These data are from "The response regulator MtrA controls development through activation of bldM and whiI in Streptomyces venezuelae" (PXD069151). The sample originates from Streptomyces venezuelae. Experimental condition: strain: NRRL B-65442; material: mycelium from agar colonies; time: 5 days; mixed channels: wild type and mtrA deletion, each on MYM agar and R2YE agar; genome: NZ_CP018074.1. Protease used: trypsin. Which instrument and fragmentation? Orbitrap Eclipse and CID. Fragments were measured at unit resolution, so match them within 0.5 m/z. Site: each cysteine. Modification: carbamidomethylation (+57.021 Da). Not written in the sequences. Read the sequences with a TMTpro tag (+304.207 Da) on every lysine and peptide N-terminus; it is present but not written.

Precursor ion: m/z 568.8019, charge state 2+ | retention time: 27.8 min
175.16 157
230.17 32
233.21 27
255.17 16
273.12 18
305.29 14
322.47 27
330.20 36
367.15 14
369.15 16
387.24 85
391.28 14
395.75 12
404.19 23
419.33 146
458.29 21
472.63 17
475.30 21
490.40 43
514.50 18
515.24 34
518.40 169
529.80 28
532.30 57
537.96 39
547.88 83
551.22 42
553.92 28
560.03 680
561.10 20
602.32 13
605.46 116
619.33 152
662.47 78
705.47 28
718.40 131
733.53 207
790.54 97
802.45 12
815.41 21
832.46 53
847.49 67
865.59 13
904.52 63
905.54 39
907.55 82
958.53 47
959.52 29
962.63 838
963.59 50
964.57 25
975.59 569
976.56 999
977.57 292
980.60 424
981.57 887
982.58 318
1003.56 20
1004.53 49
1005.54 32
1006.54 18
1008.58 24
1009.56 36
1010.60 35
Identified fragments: 175.16 -> y1 +R | 404.19 -> y4 +GGD | 475.30 -> y5 +A | 532.30 -> y6 +G | 619.33 -> y7 +S | 718.40 -> y8 +V | 419.33 -> b1 +N | 518.40 -> b2 +V | 605.46 -> b3 +S | 662.47 -> b4 +G | 733.53 -> b5 +A | 790.54 -> b6 +G | 847.49 -> b7 +G | 962.63 -> b8 +D | 330.20 -> y3-NH3 | 387.24 -> y4-NH3 | 458.29 -> y5-NH3 | 515.24 -> y6-NH3 | 490.40 -> a2 | 705.47 -> a5 | 560.03 -> parent-H2O(2+) | 963.59 -> b8 isotope
Shortlist:
  NVSGAGGDR 0.99
Elemental formula: C39[13C]7H78N14[15N]2O17
Precursor mass error: -1.2 ppm
Taxon: Streptomyces venezuelae
Order not fixed by the main ion series: none